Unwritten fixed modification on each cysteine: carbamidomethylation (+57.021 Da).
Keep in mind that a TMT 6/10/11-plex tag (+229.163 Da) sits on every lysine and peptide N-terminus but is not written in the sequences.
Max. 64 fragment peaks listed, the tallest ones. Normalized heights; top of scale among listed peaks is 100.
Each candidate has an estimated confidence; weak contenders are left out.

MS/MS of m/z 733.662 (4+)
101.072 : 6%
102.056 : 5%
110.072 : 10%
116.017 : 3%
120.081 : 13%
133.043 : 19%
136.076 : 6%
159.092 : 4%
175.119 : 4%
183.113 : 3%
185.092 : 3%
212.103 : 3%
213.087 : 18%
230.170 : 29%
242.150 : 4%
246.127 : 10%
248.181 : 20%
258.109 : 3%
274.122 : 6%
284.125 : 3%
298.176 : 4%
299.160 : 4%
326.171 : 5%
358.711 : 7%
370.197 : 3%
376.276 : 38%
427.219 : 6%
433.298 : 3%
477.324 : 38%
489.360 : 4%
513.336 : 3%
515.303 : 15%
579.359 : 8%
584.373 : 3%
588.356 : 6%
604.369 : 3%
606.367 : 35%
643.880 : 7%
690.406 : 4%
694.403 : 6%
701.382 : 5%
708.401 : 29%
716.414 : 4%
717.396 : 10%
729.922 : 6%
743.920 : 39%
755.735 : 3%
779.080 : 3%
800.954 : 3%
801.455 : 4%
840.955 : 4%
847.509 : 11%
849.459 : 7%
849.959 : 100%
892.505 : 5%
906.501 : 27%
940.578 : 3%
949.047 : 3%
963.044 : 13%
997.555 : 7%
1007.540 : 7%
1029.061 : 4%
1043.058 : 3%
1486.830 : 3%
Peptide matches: {"GLDWVKEEAPDILCLQETK": "firm, 99%"}
Formula: C123[13C]12H218N27[15N]3O39S; Intensity explained: 78%; Cleavages seen: 13 of 18; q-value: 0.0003; Protein match: DNA repair nuclease/redox regulator APEX1 (APEX1, P27695); Residues whose order the peaks leave open: G1-D3, V5-K6, P10-D11, L15-Q16
Peak identities:
849.96 → b11 2+
743.92 → b9 2+
376.28 → y1
477.32 → y2
606.37 → y3
708.40 → b8 2+
230.17 → whole tag
906.50 → b12 2+
133.04 → C(cam) immonium
213.09 → internal-PD
515.30 → b3
963.04 → b13 2+
847.51 → y5
246.13 → internal-LC-CO
717.40 → y4-NH3
579.36 → b6 2+
643.88 → b7 2+
1007.54 → y6
358.71 → y4-H2O 2+
101.07 → Q immonium
274.12 → internal-LC
588.36 → y3-H2O
701.38 → b4
102.06 → E immonium
326.17 → internal-PDI
840.96 → b11-H2O 2+
242.15 → internal-LQ
716.41 → y4-H2O
159.09 → W immonium
185.09 → internal-PD-CO
284.13 → internal-APD
258.11 → internal-QE
1043.06 → b14 2+
1486.83 → b9

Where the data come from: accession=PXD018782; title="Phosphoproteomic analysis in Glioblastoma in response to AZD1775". organism=Homo sapiens. Cleavage enzyme: trypsin. The fragments were produced by HCD.